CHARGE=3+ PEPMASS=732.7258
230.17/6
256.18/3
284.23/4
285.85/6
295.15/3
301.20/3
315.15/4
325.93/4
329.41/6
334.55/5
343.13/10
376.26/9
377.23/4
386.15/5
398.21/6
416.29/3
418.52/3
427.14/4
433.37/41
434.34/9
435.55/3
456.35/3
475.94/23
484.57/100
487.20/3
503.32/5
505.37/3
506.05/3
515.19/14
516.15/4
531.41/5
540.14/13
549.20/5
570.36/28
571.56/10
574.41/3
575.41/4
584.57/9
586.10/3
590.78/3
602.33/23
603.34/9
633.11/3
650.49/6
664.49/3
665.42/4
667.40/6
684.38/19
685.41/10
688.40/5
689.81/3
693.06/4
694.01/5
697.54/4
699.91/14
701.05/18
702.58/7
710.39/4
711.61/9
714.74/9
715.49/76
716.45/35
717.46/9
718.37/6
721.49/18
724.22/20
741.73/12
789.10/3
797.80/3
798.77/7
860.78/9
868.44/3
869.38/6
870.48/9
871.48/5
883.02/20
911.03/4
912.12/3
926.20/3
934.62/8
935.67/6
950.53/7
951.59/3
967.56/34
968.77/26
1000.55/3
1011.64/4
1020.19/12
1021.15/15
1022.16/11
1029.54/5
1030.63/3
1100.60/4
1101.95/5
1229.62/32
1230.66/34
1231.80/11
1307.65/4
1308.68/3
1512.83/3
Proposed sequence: (tmt)-VSSVLPGC(cam)AEPWNHGK(tmt) [confident]
Modified residues: a TMT 6/10/11-plex tag on the N-terminus, carbamidomethylation on C8 and a TMT 6/10/11-plex tag on K16
Formula: C92[13C]8H156N24[15N]2O27S
Calculated monoisotopic mass: 2195.1563 Da
Precursor error: -0.3 ppm
Intensity explained: 52%
Cleavages seen: 13 of 15
Protein's organism: Homo sapiens
Residues the ladder does not order: G7-C8
Peaks accounted for: a1 (301.20) | y1 (376.26) | y2 (433.37) | y2 isotope (434.34) | y6++ (484.57) | b3 (503.32) | b8++ (515.19) | y3 (570.36) | a4 (574.41) | y8++ (584.57) | b4 (602.33) | b4 isotope (603.34) | y4-NH3 (667.40) | y4 (684.38) | y4 isotope (685.41) | y10++ (693.06) | b5-H2O (697.54) | b5 (715.49) | b5 isotope (716.45) | y11++ (741.73) | y5 (870.48) | y5 isotope (871.48) | b15++ (911.03) | y15++ (934.62) | y6-NH3 (950.53) | y6-NH3 isotope (951.59) | y6 (967.56) | b8 (1029.54) | b8 isotope (1030.63) | b9 (1100.60) | b10 (1229.62) | b12 (1512.83)

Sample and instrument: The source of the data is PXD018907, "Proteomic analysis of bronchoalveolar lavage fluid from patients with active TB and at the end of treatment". Organism: Homo sapiens. The sample: material: bronchoalveolar lavage fluid supernatant; mixed groups: active TB pretreatment and end of treatment in one TMT set; extract: albumin and IgG depleted, C18 StageTip fractionated peptides; fraction: fraction 6. Cleavage enzyme: trypsin. Which instrument and fragmentation? Orbitrap Fusion Lumos and CID. Low-resolution MS/MS; allow 0.5 m/z on fragment masses.